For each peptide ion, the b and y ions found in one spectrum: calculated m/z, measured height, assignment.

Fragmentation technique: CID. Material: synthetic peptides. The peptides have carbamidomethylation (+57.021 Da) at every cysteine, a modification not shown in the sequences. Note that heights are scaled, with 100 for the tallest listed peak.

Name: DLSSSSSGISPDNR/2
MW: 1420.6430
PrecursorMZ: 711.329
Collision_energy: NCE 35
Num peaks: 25
229.118 2 b2
289.162 6 y2
316.150 2 b3
403.182 1 b4
404.189 1 y3
490.214 2 b5
501.242 47 y4
553.757 2 y11^2+
577.246 3 b6
588.274 100 y5
597.273 12 y12^2+
653.815 10 y13^2+
664.278 5 b7
701.358 11 y6
721.300 3 b8
758.379 17 y7
834.384 39 b9
845.411 14 y8
921.416 22 b10
932.443 12 y9
1019.475 8 y10
1106.507 5 y11
1133.496 2 b12
1193.539 4 y12
1247.539 2 b13

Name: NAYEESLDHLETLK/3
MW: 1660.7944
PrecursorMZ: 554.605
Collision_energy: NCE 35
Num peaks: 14
186.087 3 b2
349.151 3 b3
428.232 2 y7^2+
484.774 1 y8^2+
528.290 5 y9^2+
530.223 3 b9^2+
586.765 1 b10^2+
592.812 7 y10^2+
603.371 1 y5
657.333 19 y11^2+
738.864 100 y12^2+
740.430 2 y6
758.352 2 b13^2+
774.383 6 y13^2+

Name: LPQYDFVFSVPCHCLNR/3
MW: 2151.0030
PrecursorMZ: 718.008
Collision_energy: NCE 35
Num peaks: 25
350.171 3 y5^2+
430.187 3 y6^2+
478.713 60 y7^2+
502.266 6 b4
528.247 11 y8^2+
562.277 11 y4
571.763 9 y9^2+
617.293 9 b5
645.298 29 y10^2+
694.832 9 y11^2+
699.336 17 y5
764.361 6 b6
768.366 20 y12^2+
825.879 14 y13^2+
859.366 6 y6
863.430 17 b7
907.411 71 y14^2+
932.431 6 b15^2+
956.419 100 y7
971.440 66 y15^2+
1010.498 6 b8
1019.967 17 y16^2+
1097.530 6 b9
1142.519 3 y9
1196.599 6 b10

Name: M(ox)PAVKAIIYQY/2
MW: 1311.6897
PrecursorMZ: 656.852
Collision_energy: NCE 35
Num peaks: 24
245.095 6 b2
310.140 13 y2
316.133 5 b3
415.201 9 b4
420.754 2 b8^2+
473.203 16 y3
499.289 2 y8^2+
502.286 10 b9^2+
534.808 8 y9^2+
543.296 15 b5
566.315 100 b10^2+
583.334 2 y10^2+
586.287 9 y4
614.333 3 b6
699.371 2 y5
727.417 16 b7
770.408 3 y6
840.501 35 b8
898.503 8 y7
997.572 7 y8
1003.565 27 b9
1068.609 6 y9
1131.623 9 b10
1165.662 2 y10

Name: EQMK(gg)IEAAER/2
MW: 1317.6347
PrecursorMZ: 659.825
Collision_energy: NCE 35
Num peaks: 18
258.108 5 b2
304.162 19 y2
375.199 35 y3
389.149 3 b3
446.236 54 y4
465.754 16 y7^2+
531.274 49 y8^2+
575.278 100 y5
595.303 6 y9^2+
631.287 9 b4
688.362 98 y6
744.371 8 b5
873.413 6 b6
930.500 25 y7
944.451 5 b7
1015.488 4 b8
1061.541 23 y8
1144.530 7 b9

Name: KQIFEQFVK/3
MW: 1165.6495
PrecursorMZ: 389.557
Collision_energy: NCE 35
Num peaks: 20
147.113 33 y1
197.128 9 y3^2+
246.181 20 y2
257.161 5 b2
259.160 31 b4^2+
261.158 31 y4^2+
323.682 65 b5^2+
325.679 31 y5^2+
370.245 100 b3
393.250 18 y3
399.213 33 y6^2+
455.755 11 y7^2+
461.245 18 b7^2+
510.779 60 b8^2+
517.313 51 b4
521.308 93 y4
646.356 22 b5
650.351 42 y5
774.414 4 b6
921.483 4 b7